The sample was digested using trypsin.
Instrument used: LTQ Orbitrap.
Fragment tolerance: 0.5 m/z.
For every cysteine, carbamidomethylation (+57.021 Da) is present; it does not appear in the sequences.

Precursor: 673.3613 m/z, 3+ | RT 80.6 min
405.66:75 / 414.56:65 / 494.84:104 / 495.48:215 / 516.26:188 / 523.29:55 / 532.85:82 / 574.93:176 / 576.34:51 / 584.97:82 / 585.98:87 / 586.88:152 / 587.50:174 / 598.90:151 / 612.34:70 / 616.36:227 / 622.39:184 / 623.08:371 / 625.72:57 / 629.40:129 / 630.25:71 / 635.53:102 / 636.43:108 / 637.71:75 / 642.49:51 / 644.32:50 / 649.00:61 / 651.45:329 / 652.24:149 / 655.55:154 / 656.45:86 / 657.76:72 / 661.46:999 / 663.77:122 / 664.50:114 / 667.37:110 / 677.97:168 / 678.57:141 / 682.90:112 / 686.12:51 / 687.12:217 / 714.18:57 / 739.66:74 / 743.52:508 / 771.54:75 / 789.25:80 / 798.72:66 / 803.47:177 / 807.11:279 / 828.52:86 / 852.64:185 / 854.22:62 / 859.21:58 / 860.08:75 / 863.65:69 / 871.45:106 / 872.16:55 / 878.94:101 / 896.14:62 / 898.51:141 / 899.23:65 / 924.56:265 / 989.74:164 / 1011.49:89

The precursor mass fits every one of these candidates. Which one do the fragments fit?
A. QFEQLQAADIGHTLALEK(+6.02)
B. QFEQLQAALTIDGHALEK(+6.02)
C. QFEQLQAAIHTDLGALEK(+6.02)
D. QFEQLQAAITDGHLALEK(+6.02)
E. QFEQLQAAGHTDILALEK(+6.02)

C fits best.

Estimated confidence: high, 99%
Fragment matches: 523.29 [y5]; 636.43 [y6]; 852.64 [y8]; 495.48 [y9++]; 587.50 [y11++]; 623.08 [y12++]; 687.12 [y13++]; 743.52 [y14++]; 872.16 [y16++]; 516.26 [b4-NH3]; 898.51 [b8-H2O]; 574.93 [b10-H2O++]